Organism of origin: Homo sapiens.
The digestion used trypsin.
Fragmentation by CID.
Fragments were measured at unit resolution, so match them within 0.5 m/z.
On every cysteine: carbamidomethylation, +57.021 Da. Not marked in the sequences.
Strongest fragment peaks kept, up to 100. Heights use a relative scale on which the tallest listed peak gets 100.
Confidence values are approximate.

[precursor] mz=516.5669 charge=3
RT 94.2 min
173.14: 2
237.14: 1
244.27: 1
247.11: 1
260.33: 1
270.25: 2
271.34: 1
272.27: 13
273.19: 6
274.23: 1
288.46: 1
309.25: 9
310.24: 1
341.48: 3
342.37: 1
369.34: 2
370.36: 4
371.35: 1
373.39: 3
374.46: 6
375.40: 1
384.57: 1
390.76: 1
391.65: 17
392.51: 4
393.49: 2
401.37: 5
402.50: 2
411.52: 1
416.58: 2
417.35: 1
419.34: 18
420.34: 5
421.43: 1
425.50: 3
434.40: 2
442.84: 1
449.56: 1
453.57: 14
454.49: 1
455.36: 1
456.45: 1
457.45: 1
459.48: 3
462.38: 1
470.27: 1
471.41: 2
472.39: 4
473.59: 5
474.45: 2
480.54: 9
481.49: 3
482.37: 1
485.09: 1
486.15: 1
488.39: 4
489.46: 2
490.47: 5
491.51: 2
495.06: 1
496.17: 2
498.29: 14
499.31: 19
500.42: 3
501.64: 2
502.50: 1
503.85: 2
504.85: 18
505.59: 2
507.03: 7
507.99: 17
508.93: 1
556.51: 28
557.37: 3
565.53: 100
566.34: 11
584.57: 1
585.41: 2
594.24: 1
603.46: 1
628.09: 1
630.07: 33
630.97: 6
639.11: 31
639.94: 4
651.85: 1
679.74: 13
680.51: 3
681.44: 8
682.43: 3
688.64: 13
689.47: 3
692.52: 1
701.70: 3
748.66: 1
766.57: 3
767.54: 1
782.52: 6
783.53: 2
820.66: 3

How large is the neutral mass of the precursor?
It comes to 1546.679 Da, via (m/z − 1.00728) × 3.

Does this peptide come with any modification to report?
Negative.

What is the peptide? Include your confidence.
GDVFPSYTCTCLK
Estimated probability: 99%

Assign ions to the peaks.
{"b3": 272.27, "y6 2+": 391.65, "b4-H2O": 401.37, "b4": 419.34, "b5-H2O": 498.29, "b5-NH3": 499.31, "b5-NH3 13C": 500.42, "y8-H2O 2+": 507.99, "y9 2+": 565.53, "y10-H2O 2+": 630.07, "y10 2+": 639.11, "y5": 681.44, "y5 13C": 682.43, "y11 2+": 688.64, "b7": 766.57, "b7 13C": 767.54, "y6": 782.52, "y6 13C": 783.53}

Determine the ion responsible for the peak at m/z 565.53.
The peak at m/z 565.53 is the ion y9 2+, which here means the last 9 residues (PSYTCTCLK), charge 2+.

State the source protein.
Lactadherin (MFGE8, Q08431), residues 47 to 59.